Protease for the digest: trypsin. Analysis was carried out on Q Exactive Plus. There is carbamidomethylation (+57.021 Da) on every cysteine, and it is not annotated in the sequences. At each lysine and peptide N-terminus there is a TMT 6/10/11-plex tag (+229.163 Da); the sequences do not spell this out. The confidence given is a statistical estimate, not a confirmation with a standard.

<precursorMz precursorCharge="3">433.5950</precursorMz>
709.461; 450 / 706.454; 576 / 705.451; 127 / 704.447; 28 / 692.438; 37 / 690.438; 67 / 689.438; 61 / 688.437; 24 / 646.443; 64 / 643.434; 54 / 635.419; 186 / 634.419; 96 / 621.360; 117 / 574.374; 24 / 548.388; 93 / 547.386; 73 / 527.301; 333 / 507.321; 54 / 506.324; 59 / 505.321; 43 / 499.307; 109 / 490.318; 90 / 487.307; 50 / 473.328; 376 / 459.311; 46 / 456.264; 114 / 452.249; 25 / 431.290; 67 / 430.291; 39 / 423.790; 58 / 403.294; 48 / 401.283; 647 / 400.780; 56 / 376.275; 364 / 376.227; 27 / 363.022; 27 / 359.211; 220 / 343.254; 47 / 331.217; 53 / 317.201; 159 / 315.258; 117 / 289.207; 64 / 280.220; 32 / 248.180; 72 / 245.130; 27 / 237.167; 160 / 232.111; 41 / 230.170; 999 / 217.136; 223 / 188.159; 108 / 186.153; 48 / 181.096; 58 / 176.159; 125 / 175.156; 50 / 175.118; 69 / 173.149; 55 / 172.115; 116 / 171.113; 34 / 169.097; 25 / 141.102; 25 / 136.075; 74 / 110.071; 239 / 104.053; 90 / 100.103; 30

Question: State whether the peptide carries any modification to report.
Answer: None to report.

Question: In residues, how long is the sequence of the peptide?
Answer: Peptide length = 8 residues.

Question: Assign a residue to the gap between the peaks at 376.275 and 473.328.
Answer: The observed gap, 97.053, agrees with the residue mass of proline (P), 97.053.

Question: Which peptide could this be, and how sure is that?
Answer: EPAPTTPK (95%)

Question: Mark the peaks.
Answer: 230.170 intact tag; 473.328 y2; 376.275 y1; 527.301 b3; 359.211 b1; 237.167 y2(2+); 456.264 b2; 499.307 a3; 331.217 a1; 574.374 y3

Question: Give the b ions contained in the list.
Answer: b1, b2 and b3.